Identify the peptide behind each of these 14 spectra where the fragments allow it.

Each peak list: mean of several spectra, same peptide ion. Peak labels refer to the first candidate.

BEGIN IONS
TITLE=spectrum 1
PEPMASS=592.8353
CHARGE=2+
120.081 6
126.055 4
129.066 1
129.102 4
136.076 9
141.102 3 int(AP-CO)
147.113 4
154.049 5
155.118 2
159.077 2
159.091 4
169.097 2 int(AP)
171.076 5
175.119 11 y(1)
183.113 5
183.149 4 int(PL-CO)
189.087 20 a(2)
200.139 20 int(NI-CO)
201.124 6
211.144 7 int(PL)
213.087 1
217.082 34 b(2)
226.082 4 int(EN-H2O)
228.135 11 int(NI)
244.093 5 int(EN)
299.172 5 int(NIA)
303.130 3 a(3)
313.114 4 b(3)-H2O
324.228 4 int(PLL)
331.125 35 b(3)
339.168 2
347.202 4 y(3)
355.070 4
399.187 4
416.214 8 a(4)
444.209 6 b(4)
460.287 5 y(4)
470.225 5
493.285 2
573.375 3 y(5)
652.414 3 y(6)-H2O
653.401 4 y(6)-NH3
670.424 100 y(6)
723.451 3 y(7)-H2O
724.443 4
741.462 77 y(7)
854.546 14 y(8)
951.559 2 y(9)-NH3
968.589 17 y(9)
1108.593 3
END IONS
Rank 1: SENIAPLLTAR
Confidence: high
Molecular formula: C51H89N15O17
Species: Escherichia coli

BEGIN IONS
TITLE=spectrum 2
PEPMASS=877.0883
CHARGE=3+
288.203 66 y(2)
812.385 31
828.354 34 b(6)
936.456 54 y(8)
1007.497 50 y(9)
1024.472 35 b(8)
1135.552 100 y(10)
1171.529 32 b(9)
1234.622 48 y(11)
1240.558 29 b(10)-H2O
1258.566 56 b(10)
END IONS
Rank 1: RSEYEYPVFSHVQAGMFSPELR
Confidence: fairly high
Molecular formula: C119H173N31O35S

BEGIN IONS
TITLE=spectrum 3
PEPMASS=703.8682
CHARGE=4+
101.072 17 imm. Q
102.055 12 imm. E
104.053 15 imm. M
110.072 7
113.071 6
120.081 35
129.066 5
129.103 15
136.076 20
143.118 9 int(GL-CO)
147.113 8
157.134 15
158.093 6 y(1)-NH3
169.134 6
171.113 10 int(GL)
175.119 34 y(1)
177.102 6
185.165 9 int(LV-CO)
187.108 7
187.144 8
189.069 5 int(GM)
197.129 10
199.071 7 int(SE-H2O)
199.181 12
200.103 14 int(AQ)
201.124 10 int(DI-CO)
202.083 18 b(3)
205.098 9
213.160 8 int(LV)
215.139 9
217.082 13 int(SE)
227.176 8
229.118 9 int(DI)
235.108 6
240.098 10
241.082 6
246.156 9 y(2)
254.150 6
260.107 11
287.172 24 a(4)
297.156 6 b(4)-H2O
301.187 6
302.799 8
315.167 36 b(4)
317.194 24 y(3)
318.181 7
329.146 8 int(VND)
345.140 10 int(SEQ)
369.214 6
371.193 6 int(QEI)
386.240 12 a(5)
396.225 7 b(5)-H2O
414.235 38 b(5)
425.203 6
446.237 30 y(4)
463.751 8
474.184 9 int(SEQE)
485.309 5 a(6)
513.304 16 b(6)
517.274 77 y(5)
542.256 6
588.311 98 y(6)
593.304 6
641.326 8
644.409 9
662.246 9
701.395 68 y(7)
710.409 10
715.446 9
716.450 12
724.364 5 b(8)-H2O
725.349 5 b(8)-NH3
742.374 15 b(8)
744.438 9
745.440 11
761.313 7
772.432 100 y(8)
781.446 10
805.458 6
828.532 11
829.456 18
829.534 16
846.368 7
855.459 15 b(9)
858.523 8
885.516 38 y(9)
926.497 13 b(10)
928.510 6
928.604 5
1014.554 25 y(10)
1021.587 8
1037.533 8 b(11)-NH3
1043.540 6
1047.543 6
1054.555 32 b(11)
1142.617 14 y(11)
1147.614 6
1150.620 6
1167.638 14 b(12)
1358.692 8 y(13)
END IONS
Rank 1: SGGLVVNDIAQLVGMSEQEIALAAEAAR
Confidence: high
Molecular formula: C119H202N34O42S

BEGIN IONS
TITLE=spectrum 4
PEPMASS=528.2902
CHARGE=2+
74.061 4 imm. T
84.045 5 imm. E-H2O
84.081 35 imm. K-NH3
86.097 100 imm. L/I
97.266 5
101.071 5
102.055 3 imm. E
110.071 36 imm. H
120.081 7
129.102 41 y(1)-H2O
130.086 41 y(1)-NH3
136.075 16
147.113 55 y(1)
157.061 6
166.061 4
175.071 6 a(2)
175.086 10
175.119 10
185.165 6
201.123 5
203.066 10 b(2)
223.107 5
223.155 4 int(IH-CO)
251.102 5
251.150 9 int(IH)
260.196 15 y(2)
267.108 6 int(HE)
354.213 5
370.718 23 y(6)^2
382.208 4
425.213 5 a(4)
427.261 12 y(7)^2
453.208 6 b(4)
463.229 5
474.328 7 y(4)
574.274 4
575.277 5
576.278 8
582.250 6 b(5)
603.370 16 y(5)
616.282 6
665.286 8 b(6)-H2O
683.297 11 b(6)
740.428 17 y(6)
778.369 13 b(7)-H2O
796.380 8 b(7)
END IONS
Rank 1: SDIHETIIK
Confidence: high
Molecular formula: C46H78N12O16
Species: Escherichia coli

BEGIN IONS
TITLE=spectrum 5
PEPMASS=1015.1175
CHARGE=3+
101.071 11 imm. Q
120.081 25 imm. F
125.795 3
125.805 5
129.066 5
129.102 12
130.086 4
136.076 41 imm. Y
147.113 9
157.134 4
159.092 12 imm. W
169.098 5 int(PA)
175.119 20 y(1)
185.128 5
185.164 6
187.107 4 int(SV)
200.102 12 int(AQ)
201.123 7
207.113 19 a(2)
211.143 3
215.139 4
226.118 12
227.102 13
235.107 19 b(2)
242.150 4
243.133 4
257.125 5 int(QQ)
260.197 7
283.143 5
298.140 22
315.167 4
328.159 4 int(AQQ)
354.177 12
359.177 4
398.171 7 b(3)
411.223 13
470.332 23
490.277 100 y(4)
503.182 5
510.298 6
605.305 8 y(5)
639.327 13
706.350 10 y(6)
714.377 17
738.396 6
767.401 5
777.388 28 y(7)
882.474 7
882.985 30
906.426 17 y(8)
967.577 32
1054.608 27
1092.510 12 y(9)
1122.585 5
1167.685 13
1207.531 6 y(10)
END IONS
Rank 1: SFYFDTN[Deamidated]VAYSVAQQNDWEATDPAFR
Confidence: low
Could also be: SFYFDTNVAYSVAQQN[Deamidated]DWEATDPAFR (low)
The doubt is over which residue is modified.
Species: Escherichia coli

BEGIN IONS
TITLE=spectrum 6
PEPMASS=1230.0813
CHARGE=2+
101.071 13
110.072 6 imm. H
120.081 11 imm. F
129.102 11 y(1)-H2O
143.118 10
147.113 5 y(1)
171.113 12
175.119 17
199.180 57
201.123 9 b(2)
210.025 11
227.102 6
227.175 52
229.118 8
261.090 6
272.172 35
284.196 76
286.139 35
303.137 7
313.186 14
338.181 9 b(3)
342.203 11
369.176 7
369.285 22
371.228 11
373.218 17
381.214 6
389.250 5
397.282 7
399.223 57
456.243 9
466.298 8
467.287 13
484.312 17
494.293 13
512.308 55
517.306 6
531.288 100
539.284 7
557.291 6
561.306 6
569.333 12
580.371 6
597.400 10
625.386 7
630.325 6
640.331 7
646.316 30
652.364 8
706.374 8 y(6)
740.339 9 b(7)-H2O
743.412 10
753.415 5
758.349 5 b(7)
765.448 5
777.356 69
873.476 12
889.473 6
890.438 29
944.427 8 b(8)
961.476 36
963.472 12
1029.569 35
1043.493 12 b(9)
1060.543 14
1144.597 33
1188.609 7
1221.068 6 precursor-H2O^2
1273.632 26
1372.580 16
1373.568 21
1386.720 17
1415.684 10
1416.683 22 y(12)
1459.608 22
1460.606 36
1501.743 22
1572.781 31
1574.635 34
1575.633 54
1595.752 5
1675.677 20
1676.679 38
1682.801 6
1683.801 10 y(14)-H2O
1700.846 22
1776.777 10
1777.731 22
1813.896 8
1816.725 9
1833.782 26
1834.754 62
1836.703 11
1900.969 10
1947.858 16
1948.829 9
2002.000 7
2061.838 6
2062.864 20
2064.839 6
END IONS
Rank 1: SIHFDSAWVPYTN[Deamidated]FSPIYEGK
Confidence: fairly high
Molecular formula: C117H159N25O34
Species: Escherichia coli

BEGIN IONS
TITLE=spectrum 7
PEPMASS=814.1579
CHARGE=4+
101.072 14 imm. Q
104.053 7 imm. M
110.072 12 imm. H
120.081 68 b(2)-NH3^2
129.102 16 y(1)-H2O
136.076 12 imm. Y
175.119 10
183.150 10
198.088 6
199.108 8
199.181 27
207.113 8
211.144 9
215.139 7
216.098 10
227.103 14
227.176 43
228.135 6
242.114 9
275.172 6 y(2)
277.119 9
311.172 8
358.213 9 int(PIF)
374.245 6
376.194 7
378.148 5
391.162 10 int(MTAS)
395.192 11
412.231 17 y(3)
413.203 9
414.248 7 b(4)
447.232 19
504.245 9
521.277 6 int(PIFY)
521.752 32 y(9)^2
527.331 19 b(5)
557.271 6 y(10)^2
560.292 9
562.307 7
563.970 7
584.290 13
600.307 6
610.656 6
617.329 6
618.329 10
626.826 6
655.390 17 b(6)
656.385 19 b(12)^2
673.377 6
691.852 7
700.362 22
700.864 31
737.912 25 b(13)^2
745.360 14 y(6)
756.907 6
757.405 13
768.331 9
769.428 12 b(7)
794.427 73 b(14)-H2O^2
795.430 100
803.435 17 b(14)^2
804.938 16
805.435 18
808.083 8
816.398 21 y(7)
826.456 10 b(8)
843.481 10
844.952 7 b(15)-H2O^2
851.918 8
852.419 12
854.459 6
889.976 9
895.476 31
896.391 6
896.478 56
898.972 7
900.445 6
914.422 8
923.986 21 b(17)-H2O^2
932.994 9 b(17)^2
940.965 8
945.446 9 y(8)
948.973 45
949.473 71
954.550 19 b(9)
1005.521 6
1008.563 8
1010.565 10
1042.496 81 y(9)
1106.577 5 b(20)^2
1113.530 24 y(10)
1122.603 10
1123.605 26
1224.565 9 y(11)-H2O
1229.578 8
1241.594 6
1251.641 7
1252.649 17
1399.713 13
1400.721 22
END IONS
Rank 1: RVSAIQNGKPIFYMTASFQ[Deamidated]APEAGFEHQK
Confidence: fairly high
Molecular formula: C147H221N39O43S

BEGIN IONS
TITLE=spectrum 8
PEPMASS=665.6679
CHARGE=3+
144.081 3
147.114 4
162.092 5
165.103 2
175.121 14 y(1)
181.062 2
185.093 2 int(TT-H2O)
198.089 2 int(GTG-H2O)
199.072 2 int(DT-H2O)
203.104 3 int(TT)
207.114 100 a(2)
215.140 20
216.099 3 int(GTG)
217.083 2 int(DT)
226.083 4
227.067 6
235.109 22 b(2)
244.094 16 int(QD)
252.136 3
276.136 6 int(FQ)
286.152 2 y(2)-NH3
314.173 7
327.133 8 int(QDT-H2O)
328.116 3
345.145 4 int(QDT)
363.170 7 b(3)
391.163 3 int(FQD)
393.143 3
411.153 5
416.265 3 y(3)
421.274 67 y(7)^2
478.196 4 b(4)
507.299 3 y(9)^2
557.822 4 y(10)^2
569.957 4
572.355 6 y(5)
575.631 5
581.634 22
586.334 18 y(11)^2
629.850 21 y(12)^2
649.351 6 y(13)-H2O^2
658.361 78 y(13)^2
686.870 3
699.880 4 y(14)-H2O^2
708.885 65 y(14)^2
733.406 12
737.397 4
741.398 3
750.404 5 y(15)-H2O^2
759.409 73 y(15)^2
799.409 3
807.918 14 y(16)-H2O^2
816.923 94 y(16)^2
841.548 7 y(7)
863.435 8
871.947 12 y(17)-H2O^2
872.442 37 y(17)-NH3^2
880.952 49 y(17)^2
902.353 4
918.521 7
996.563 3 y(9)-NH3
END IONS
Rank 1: SFQDTTGSGTGDLRGVIQR
Confidence: high
Molecular formula: C82H135N27O31

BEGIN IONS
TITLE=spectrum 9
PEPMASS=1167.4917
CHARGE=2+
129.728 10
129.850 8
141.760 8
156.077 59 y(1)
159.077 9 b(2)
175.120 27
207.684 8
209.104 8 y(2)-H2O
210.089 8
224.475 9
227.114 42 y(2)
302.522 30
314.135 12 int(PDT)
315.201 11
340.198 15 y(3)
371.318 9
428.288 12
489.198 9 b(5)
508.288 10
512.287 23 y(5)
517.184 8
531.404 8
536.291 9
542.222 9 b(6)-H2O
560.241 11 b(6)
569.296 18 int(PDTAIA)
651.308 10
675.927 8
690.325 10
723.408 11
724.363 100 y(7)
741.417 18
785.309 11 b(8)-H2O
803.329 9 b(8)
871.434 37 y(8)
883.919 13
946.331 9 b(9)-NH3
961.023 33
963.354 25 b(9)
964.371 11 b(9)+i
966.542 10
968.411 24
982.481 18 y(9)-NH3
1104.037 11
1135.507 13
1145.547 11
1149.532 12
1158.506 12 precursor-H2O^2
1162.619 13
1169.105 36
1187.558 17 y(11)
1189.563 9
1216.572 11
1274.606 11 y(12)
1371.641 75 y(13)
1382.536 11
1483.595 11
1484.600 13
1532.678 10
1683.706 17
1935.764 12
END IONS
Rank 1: SAQDSAENC[Carbamidomethyl]PSGMQFPDTAIAH
Confidence: high
Molecular formula: C95H144N28O37S2
Species: Escherichia coli

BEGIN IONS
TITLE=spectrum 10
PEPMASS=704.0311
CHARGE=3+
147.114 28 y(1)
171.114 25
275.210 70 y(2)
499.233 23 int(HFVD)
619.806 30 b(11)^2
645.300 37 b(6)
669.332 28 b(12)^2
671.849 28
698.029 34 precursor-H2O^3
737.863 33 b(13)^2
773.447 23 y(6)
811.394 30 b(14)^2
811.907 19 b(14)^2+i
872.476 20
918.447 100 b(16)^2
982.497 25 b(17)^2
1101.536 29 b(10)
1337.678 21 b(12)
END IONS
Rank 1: RNTASDQVTQHVHFVDKK
Confidence: fairly high
Molecular formula: C90H144N30O29
Species: Escherichia coli

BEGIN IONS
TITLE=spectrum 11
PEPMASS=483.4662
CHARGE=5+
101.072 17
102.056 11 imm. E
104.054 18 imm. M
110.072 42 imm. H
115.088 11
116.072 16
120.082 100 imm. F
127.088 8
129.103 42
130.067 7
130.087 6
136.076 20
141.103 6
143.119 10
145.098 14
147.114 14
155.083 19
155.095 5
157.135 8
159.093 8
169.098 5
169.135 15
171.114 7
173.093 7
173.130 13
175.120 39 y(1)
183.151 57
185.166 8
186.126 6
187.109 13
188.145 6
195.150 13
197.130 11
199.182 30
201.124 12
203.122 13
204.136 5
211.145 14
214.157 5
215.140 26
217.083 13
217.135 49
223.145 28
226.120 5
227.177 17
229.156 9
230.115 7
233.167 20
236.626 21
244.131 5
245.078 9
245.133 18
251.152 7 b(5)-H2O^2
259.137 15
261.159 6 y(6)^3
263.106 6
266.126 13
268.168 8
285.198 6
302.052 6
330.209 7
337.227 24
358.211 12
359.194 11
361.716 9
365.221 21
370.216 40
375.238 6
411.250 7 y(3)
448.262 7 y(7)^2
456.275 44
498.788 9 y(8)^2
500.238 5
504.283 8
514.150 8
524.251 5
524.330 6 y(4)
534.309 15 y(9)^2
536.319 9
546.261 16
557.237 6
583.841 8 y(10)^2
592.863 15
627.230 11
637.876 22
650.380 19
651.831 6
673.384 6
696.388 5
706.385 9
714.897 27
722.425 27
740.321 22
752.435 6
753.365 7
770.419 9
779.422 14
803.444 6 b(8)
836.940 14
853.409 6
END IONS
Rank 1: SGKVFGNLMVDVVATNEKLHVR
Confidence: fairly high
Molecular formula: C106H177N31O31S
Species: Escherichia coli

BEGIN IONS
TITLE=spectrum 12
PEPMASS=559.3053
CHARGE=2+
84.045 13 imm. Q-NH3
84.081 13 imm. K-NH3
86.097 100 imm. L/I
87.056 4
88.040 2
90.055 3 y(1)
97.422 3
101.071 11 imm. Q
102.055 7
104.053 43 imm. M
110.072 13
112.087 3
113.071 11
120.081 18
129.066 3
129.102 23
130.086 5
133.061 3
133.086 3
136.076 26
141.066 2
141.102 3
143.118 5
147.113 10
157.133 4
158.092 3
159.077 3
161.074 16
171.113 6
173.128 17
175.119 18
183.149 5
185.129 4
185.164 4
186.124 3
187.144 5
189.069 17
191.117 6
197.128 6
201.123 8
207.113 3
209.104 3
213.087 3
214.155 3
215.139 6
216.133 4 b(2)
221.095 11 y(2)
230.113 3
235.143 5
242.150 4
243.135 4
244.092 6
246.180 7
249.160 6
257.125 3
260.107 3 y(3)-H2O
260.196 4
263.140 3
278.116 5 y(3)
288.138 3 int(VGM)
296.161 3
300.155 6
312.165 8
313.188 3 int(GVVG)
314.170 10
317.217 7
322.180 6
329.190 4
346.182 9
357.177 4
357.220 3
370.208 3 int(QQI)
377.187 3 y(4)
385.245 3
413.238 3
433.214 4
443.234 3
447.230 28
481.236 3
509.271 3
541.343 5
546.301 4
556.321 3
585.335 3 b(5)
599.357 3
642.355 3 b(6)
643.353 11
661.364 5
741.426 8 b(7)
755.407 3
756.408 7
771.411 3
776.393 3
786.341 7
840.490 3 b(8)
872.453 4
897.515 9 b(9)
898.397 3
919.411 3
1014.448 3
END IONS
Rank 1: SKQQIGVVGMA
Confidence: high
Molecular formula: C47H84N14O15S
Species: Escherichia coli

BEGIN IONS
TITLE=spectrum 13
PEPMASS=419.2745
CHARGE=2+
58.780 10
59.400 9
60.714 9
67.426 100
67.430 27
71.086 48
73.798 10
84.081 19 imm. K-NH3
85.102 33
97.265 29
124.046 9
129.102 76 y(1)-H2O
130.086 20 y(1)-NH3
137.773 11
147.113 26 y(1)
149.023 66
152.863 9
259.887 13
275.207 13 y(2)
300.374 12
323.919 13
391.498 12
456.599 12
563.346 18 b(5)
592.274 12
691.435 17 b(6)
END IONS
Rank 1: RLHGVKK
Confidence: fairly high
Molecular formula: C37H68N14O8
Species: Escherichia coli

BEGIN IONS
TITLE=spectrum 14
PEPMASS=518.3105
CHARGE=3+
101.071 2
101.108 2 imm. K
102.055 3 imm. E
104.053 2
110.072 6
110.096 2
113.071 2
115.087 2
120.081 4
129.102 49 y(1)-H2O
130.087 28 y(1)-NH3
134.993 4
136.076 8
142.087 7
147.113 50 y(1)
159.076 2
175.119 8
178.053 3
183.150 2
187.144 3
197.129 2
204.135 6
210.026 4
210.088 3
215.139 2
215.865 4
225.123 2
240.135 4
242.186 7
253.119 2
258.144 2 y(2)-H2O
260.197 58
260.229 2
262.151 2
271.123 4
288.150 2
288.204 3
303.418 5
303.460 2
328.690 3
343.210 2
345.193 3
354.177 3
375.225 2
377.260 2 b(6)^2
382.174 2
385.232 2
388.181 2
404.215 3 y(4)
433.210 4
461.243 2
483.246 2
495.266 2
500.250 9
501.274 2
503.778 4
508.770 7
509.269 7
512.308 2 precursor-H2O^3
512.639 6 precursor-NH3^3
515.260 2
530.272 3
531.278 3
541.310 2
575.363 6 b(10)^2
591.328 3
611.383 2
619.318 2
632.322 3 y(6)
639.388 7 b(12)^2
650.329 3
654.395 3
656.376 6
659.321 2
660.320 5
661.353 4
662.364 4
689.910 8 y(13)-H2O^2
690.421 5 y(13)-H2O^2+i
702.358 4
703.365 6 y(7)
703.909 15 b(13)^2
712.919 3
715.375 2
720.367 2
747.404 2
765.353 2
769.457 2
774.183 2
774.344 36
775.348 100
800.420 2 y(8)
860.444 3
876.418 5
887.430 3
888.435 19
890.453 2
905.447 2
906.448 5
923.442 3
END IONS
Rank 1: RILLTRPAVEAGEK
Confidence: fairly high
Molecular formula: C68H121N21O20
Species: Escherichia coli

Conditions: The sample derives from Escherichia coli. MS/MS fragmentation: HCD.